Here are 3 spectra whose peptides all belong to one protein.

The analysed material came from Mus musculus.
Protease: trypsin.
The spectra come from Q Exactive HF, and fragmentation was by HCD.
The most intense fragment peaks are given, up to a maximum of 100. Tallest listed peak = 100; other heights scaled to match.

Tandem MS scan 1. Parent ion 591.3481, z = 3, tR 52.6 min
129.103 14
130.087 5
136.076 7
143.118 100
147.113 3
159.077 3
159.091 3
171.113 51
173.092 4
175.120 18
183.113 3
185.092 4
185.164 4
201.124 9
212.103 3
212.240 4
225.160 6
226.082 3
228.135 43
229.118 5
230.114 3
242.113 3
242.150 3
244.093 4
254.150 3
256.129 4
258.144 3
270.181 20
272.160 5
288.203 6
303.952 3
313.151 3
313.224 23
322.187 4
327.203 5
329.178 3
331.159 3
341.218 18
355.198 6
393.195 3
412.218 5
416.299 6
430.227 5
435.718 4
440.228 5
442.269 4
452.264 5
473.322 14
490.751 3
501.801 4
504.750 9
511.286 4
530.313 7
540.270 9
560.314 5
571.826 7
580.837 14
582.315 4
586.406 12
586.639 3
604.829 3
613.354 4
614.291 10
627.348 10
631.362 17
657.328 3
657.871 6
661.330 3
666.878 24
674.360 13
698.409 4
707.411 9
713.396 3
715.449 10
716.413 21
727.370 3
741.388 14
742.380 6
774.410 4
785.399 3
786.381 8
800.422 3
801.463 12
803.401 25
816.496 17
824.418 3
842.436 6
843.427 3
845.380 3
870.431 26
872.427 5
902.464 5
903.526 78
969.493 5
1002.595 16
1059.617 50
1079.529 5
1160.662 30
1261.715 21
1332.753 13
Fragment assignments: 175.120 y1 +R, 288.203 y2 +I, 416.299 y3 +K, 473.322 y4 +G, 586.406 y5 +I, 715.449 y6 +E, 816.496 y7 +T, 903.526 y8 +S, 452.264 y8^2, 1002.595 y9 +V, 501.801 y9^2, 1059.617 y10 +G, 530.313 y10^2, 1160.662 y11 +T, 580.837 y11^2, 1261.715 y12 +T, 631.362 y12^2, 1332.753 y13 +A, 666.878 y13^2, 716.413 y14^2 +V, 801.463 y16^2 +GI, 171.113 b2 +AV, 228.135 b3 +G, 341.218 b4 +I, 571.826 y11-H2O^2, 657.871 y13-H2O^2, 707.411 y14-H2O^2, 143.118 a2, 313.224 a4, 159.077 internal TG, 173.092 internal AT, 254.150 internal VAT-H2O, 258.144 internal TGV, 270.181 internal VGI, 272.160 internal VAT, 331.159 internal ATTG
Assignment: AVGIVATTGVSTEIGKIR [99%]
Another precursor seems to contribute: VRELENEVENEQKR, 3+, precursor 591.31. Ions: 560.314 y4, 627.348 b5, 674.360 y5, 741.388 b6, 803.401 y6, 870.431 b7, 902.464 y7

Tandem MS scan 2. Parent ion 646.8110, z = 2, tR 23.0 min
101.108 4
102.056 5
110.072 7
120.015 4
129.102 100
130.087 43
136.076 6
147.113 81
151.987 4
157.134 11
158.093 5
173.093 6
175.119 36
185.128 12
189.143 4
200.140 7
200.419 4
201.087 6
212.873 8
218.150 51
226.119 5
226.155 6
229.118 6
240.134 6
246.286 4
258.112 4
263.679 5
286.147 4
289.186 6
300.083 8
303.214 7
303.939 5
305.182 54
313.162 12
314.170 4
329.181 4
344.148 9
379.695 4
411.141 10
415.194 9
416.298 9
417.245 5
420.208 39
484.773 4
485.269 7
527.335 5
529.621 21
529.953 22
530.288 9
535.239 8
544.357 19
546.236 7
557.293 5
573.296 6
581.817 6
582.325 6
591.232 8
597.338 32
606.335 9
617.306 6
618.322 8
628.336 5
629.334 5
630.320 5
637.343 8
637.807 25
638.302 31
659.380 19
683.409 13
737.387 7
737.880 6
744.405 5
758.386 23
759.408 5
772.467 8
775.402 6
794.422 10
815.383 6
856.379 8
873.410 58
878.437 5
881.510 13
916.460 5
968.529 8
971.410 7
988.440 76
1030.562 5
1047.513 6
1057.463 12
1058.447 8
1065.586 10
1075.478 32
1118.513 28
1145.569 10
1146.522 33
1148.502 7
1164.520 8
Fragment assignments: 147.113 y1 +K, 218.150 y2 +A, 305.182 y3 +S, 420.208 y4 +D, 535.239 y5 +D, 878.437 y8 +MVL, 286.147 b2 +RE, 415.194 b3 +E, 546.236 b4 +M, 758.386 b6 +VL, 379.695 b6^2, 873.410 b7 +D, 988.440 b8 +D, 1075.478 b9 +S, 1146.522 b10 +A, 129.102 y1-H2O, 130.087 y1-NH3, 200.140 y2-H2O, 630.320 y6-H2O, 1118.513 y10-H2O, 856.379 b7-NH3, 971.410 b8-NH3, 1057.463 b9-H2O, 1058.447 b9-NH3, 637.807 prec-H2O^2, 638.302 prec-NH3^2, 229.118 internal LD, 344.148 internal LDD, 101.108 K immonium, 102.056 E immonium
Assignment: REEMVLDDSAK [99%]

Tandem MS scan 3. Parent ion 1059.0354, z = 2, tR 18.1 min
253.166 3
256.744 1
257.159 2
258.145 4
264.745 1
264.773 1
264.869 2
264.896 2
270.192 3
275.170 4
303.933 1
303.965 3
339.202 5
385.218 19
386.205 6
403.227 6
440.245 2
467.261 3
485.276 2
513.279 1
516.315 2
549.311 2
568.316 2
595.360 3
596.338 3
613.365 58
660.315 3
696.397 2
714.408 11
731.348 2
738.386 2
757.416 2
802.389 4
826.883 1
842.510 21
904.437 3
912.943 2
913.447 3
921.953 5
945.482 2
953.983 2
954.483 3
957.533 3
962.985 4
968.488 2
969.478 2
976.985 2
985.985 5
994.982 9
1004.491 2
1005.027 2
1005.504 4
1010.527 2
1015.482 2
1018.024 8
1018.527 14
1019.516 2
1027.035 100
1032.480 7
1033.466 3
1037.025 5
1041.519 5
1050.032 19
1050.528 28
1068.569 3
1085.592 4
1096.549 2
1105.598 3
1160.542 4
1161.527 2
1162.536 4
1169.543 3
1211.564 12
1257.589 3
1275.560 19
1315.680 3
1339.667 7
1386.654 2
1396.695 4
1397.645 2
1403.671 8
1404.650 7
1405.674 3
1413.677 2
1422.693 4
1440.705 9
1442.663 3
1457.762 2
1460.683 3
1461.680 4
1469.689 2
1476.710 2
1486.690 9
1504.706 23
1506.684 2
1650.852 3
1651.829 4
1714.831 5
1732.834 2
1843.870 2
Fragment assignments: 275.170 y2 +QK, 403.227 y3 +Q, 516.315 y4 +L, 613.365 y5 +P, 714.408 y6 +T, 842.510 y7 +K, 957.533 y8 +D, 1085.592 y9 +Q, 1315.680 y11 +TE, 1457.762 y13 +AA, 1732.834 y15 +QM[Oxidation], 270.192 b2 +IR, 385.218 b3 +D, 513.279 b4 +Q, 660.315 b5 +M[Oxidation], 731.348 b6 +A, 802.389 b7 +A, 1032.480 b9 +TE, 1160.542 b10 +Q, 1275.560 b11 +D, 1403.671 b12 +K, 1504.706 b13 +T, 1714.831 b15 +PL, 921.953 b16^2 +Q, 985.985 b17^2 +Q, 257.159 y2-H2O, 258.145 y2-NH3, 386.205 y3-NH3, 596.338 y5-NH3, 696.397 y6-H2O, 1068.569 y9-NH3, 253.166 b2-NH3, 738.386 b7-CH4SO, 1211.564 b11-CH4SO, 1339.667 b12-CH4SO, 1440.705 b13-CH4SO, 1486.690 b13-H2O, 1650.852 b15-CH4SO, 912.943 b16-H2O^2, 913.447 b16-NH3^2, 976.985 b17-H2O^2, 1476.710 a13, 1027.035 prec-CH4SO^2, 1050.032 prec-H2O^2, 1050.528 prec-NH3^2, 339.202 internal PLQ, 467.261 internal PLQQ
Assignment: IRDQM[Oxidation]AATEQDKTPLQQK [99%]

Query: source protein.
Sarcoplasmic/endoplasmic reticulum calcium ATPase 1 (Atp2a1, Q8R429).

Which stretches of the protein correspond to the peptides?
AVGIVATTGVSTEIGKIR (219-236), IRDQMAATEQDKTPLQQK (235-252), REEMVLDDSAK (573-583).

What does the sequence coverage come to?
5% of the protein: 45 of 994 residues.